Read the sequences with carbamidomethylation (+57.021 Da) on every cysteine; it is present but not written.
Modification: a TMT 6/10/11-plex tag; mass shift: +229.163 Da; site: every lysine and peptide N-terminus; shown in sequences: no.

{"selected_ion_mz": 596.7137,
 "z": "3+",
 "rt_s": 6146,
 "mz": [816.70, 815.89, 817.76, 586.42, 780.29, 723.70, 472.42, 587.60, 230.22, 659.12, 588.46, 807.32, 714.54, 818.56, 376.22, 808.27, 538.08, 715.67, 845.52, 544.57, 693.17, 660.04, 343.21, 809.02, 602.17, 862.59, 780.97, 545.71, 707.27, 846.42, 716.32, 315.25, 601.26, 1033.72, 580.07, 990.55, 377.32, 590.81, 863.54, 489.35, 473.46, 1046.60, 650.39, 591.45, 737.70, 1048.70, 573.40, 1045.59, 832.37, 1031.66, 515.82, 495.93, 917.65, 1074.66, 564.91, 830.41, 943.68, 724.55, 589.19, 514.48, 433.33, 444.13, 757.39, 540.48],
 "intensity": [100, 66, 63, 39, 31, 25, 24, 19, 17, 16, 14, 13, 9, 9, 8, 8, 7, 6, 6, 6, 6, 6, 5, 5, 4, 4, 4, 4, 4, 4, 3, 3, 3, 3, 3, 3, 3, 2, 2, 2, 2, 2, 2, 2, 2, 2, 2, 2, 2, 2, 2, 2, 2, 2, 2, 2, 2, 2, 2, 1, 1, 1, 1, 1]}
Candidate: LEELMKPLK
Posterior probability: 0.99
Close rivals: none in contention
Molecular formula: C74[13C]12H149N14[15N]3O20S; Mass error: -0.4 ppm; Share of listed intensity explained: 30%; Bond coverage: 8 of 8; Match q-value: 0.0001; Species: Homo sapiens; Neutral mass: 1787.119 Da; Stretches of unproven order: none
Marked peaks: 376.22 -> y1, 489.35 -> y2, 586.42 -> y3, 943.68 -> y4, 538.08 -> y5(2+), 659.12 -> y7(2+), 723.70 -> y8(2+), 343.21 -> b1, 601.26 -> b3, 714.54 -> b4, 845.52 -> b5, 602.17 -> b6(2+), 573.40 -> a3, 472.42 -> b2 or y4(2+), 377.32 -> y1+i, 587.60 -> y3+i, 846.42 -> b5+i

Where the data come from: Sampled organism(s): Homo sapiens. The sample: fraction: 5. Peptides were generated by digestion with trypsin. Fragmentation by CID; spectra measured on Orbitrap Fusion Lumos. Fragments were measured at unit resolution, so match them within 0.5 m/z.